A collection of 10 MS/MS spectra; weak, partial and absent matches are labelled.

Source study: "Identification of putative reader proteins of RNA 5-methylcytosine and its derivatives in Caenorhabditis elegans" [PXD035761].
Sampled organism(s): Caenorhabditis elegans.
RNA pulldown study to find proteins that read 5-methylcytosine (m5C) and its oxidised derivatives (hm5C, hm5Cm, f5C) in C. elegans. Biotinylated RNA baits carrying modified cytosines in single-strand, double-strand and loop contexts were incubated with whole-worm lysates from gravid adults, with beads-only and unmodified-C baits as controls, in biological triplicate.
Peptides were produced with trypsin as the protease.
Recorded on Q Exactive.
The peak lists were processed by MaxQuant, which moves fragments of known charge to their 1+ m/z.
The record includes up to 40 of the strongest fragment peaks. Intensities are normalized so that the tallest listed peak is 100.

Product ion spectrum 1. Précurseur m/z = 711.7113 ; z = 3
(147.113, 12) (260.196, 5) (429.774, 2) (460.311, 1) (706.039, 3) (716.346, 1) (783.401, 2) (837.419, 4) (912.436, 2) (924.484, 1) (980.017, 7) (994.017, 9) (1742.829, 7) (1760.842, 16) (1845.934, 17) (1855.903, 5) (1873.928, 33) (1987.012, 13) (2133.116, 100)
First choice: RAPEVTEEFTDRLESLIK (very likely, 90%)
Error: +0.3 ppm | Explained intensity: 95% | Taxon: Caenorhabditis elegans
Fragment matches: 147.113 is y1 | 260.196 is y2 | 460.311 is y4 | 429.774 is y7²⁺ | 783.401 is b7 | 912.436 is b8 | 716.346 is b12²⁺ | 1760.842 is b15 | 1873.928 is b16 | 1987.012 is b17 | 994.017 is b17²⁺ | 1742.829 is b15-H2O | 1855.903 is b16-H2O | 1845.934 is a16 | 706.039 is precursor-NH3³⁺ | 2133.116 is precursor

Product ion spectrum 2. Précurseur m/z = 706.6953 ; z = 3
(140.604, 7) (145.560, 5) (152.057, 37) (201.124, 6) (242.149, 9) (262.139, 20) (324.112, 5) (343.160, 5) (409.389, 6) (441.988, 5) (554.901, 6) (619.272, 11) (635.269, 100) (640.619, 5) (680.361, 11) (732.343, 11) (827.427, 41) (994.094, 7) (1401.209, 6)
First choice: IQLEQEQYLLQLAEDER (toss-up, 60%)
Fragment matches: 619.272 is y5 | 732.343 is y6 | 242.149 is b2 | 680.361 is y11-H2O²⁺

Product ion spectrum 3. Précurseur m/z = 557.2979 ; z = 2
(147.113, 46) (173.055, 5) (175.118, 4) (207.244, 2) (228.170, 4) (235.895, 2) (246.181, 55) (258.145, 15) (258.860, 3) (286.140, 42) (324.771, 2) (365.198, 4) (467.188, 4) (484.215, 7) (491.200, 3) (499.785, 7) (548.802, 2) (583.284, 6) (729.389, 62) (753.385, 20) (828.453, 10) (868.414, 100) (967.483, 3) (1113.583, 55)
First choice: DGLVPRDDVK (near certain, 99%)
Error: -1.2 ppm | Explained intensity: 95% | Taxon: Caenorhabditis elegans
Fragment matches: 147.113 is y1 | 246.181 is y2 | 729.389 is y6 | 365.198 is y6²⁺ | 828.453 is y7 | 499.785 is y9²⁺ | 173.055 is b2 | 286.140 is b3 | 753.385 is b7 | 868.414 is b8 | 967.483 is b9 | 228.170 is y2-H2O | 258.145 is a3 | 1113.583 is precursor | 484.215 is internal PRDD | 583.284 is internal PRDDV

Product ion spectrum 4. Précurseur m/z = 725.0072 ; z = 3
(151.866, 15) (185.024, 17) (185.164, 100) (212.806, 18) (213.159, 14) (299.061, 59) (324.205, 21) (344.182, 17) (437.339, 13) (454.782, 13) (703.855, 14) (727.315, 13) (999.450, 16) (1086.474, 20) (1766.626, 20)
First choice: LVTELMEAAESSANENEHAK (toss-up, 60%)
Fragment matches: 999.450 is y9 | 1086.474 is y10 | 213.159 is b2 | 185.164 is a2 | 344.182 is internal TEL

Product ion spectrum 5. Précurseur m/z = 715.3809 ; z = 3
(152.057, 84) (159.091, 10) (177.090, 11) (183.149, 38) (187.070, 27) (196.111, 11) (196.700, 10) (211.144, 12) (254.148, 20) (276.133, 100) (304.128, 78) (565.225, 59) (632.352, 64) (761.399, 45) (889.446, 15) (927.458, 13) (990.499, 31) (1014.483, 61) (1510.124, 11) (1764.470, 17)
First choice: EGIPIIETSTLTQEGVMGLR (very likely, 90%)
Error: +0.7 ppm | Explained intensity: 25% | Taxon: Caenorhabditis elegans
Fragment matches: 632.352 is y6 | 761.399 is y7 | 889.446 is y8 | 990.499 is y9 | 187.070 is b2

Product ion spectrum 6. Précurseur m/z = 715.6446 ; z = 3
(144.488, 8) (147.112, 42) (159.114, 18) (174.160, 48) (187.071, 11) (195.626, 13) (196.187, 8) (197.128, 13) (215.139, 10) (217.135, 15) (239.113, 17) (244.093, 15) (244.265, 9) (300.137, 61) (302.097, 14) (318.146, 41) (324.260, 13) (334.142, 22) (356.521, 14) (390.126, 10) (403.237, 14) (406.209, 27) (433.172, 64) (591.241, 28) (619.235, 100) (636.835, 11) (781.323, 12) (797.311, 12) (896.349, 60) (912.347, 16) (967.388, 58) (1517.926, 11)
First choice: VSMIP[+15.9949]GYDGEIADEDMC[+57.0215]VK (toss-up, 50%) or VSM[+15.9949]IPGYDGEIADEDMC[+57.0215]VK (long shot, 35%)
Same sequence; the site is what is uncertain.
Taxon: Caenorhabditis elegans
Fragment matches (best match): 147.112 is y1 | 406.209 is y3 | 781.323 is y6 | 896.349 is y7 | 967.388 is y8 | 318.146 is b3 | 300.137 is b3-H2O | 159.114 is a2 | 302.097 is internal DGE

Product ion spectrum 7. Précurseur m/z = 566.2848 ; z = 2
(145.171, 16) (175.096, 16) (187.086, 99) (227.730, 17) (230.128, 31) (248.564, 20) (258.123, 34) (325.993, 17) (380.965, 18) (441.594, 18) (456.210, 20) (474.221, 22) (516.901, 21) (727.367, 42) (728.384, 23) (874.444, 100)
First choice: AWFYLFER (very likely, 90%)
Error: +0.1 ppm | Explained intensity: 40% | Taxon: Caenorhabditis elegans
Fragment matches: 727.367 is y5 | 874.444 is y6 | 258.123 is b2 | 230.128 is a2

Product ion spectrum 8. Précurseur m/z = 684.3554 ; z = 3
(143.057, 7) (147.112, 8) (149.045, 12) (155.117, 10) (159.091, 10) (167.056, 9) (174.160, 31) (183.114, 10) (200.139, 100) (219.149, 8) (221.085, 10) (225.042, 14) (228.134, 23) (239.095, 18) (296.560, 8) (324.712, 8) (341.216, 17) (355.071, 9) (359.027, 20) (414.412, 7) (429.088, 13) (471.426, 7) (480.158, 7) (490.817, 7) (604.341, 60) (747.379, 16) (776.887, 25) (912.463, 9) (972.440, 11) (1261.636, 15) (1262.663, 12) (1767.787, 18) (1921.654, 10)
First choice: NLLGTPGHGSEIASELVGSGR (toss-up, 60%)
Fragment matches: 1261.636 is y13 | 776.887 is y16²⁺ | 912.463 is y19²⁺ | 228.134 is b2 | 341.216 is b3 | 200.139 is a2

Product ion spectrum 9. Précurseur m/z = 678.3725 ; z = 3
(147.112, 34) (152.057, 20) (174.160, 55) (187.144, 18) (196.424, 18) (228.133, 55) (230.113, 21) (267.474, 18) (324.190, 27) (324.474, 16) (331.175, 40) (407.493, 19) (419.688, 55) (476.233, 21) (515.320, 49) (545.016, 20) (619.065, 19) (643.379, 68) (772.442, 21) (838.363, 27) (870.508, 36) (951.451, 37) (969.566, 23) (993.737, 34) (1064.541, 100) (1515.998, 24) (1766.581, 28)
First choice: SGHDQVVDLLVVQGAPISAK (very likely, 90%)
Error: +0.2 ppm | Explained intensity: 56% | Taxon: Caenorhabditis elegans
Fragment matches: 147.112 is y1 | 515.320 is y5 | 643.379 is y7 | 870.508 is y9 | 969.566 is y10 | 838.363 is b8 | 419.688 is b8²⁺ | 951.451 is b9 | 476.233 is b9²⁺ | 1064.541 is b10 | 228.133 is internal QV

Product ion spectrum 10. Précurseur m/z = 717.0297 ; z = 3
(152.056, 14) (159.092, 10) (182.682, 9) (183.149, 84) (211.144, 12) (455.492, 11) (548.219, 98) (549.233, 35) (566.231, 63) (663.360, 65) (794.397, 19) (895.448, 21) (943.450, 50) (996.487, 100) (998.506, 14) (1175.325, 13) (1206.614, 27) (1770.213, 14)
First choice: LKEDDGWVPITTMLNFNR (very likely, 90%)
Error: -0.0 ppm | Explained intensity: 59% | Taxon: Caenorhabditis elegans
Fragment matches: 663.360 is y5 | 794.397 is y6 | 895.448 is y7 | 996.487 is y8 | 1206.614 is y10 | 943.450 is b8 | 183.149 is internal PI-CO | 211.144 is internal PI | 159.092 is imm. W